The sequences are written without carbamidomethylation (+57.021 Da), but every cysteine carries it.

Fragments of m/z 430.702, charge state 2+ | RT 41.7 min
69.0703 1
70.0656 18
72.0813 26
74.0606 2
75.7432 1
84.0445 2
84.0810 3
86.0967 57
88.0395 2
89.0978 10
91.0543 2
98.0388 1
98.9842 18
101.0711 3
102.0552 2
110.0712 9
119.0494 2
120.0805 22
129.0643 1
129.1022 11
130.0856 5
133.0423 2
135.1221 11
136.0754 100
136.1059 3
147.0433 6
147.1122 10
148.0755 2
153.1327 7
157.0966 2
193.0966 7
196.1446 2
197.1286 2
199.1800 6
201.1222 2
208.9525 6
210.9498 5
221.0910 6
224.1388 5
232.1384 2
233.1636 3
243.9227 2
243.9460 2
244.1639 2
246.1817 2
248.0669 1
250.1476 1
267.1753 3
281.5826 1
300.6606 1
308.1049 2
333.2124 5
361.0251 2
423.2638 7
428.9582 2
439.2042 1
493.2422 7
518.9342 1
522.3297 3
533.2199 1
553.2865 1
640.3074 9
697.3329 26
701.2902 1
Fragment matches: 72.0813 -> imm. V, 84.0810 -> imm. K-NH3, 120.0805 -> imm. F, 129.1022 -> y1-H2O, 130.0856 -> y1-NH3, 133.0423 -> imm. C(cam), 136.0754 -> imm. Y, 147.1122 -> y1, 193.0966 -> a2, 221.0910 -> b2, 246.1817 -> y2, 248.0669 -> int. CS, 308.1049 -> int. FC, 333.2124 -> y3, 493.2422 -> y4, 640.3074 -> y5, 697.3329 -> y6
Best candidate: YGFCSVK
Assignment confidence: 0.99
Modifications: only the fixed ones
Elemental formula: C39H57N9O11S
Calculated monoisotopic mass: 859.3898 Da
Share of listed intensity explained: 52%
From protein: Drebrin (DBN1, Q16643)
Protein positions: 65-71
Precursor neutral mass: 859.389 Da
Order not fixed by the main ion series: none

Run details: Organism: Homo sapiens. Sample conditions: strain: HCA2-hTert; material: primary fibroblasts; genotype: ATG7 knockout; treatment: heavy SILAC labeling (13C6 Arg, 13C6 Lys); time: 4 days of labeling; medium: SILAC MEM with 15% dialyzed FBS; setting: confluent quiescent culture. Acquired with HCD fragmentation.